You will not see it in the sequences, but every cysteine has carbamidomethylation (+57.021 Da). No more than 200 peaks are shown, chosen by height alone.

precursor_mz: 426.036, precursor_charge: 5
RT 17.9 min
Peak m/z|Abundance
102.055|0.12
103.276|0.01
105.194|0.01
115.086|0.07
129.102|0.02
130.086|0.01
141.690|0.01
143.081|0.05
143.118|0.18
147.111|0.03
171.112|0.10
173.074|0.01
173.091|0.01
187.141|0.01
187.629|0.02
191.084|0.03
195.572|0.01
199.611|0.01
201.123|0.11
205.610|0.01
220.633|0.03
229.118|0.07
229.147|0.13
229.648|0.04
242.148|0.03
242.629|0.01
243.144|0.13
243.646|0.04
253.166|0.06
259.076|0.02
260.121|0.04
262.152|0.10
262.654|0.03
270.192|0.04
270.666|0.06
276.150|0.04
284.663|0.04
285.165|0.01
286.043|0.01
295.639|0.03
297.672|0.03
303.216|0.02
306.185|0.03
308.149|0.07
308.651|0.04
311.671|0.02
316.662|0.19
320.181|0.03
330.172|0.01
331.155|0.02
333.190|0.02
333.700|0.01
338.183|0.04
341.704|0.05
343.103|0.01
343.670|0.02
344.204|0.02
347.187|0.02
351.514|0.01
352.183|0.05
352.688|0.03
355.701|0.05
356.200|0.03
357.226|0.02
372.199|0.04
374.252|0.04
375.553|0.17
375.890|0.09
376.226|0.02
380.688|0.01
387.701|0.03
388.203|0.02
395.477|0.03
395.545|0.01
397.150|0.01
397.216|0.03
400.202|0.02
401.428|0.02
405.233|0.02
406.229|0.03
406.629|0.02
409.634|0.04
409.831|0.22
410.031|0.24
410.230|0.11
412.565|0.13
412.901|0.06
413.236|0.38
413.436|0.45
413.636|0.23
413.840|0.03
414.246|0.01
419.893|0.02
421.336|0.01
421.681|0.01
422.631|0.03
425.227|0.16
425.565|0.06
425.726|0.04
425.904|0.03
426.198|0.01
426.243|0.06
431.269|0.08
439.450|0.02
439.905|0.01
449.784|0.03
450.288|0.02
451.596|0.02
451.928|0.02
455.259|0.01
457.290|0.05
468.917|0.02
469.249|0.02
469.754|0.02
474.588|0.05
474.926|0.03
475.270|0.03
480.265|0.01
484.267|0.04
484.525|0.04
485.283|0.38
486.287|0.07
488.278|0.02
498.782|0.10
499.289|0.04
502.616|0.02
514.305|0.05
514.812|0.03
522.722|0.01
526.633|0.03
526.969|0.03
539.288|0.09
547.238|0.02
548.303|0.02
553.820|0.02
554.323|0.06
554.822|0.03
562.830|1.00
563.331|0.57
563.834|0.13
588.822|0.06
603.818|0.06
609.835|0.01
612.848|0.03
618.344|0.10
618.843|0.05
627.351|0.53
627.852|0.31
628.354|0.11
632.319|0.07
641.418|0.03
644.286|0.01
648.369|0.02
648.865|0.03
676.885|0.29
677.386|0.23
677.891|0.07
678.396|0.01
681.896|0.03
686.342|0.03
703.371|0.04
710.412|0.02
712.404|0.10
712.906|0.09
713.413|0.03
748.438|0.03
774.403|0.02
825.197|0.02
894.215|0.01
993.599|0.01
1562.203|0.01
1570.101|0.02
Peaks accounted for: 562.830 y9++, 563.331 y9++ isotope, 627.351 y10++, 413.436 prec-CH4SO^5 isotope, 485.283 b4, 413.236 prec-CH4SO^5, 627.852 y10++ isotope, 676.885 y11++, 677.386 y11++ isotope, 413.636 prec-CH4SO^5 2nd isotope, 316.662 b5++, 143.118 int(AV-CO), 375.553 y9+++, 243.144 b4++, 563.834 y9++ 2nd isotope, 102.055 E immonium, 201.123 int(VE-CO), 628.354 y10++ 2nd isotope, 712.404 y12++, 171.112 int(AV), 618.344 y10-H2O++, 375.890 y9+++ isotope, 712.906 y12++ isotope, 431.269 y3, 308.149 b5-NH3++, 486.287 b4 isotope, 229.118 int(VE), 115.086 int(AA-CO), 677.891 y11++ 2nd isotope, 632.319 b5, 253.166 b2-NH3, 554.323 y9-NH3++, 618.843 y10-H2O++ isotope, 143.081 int(AA), 514.305 y8++, 457.290 a4, 352.183 b6++, 308.651 b5-NH3++ isotope, 372.199 y16^5, 270.192 b2, 243.646 b4++ isotope, 713.413 y12++ 2nd isotope, 387.701 b7++, 449.784 y7++, 475.270 y12+++, 413.840 prec-CH4SO^5 3rd isotope, 554.822 y9-NH3++ isotope, 422.631 prec-NH3^5, 641.418 y5, 352.688 b6++ isotope, 686.342 b6-NH3, 242.148 int(LQ), 147.111 y1, 129.102 y1-H2O, 343.670 b6-NH3++, 357.226 b3, 388.203 b7++ isotope, 303.216 y2, 451.928 y11+++ isotope, 450.288 y7++ isotope, 376.226 y9+++ 2nd isotope, 774.403 b7, 553.820 y9-H2O++, 451.596 y11+++, 414.246 y3-NH3, 285.165 int(QR), 678.396 y11++ 3rd isotope, 130.086 y1-NH3
Call: IRSQM[Oxidation]AAVEPERTPLQRK
Estimated probability: 99%
Runners-up: n/a
Modifications: oxidation on M5
Chemical formula: C89H156N30O28S
Calculated mass: 2125.1426 Da
Protein: Sarcoplasmic/endoplasmic reticulum calcium ATPase 3 (ATP2A3, Q93084)

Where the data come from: The sample analysed here came from Homo sapiens. The protease used was trypsin. Fragmented by HCD.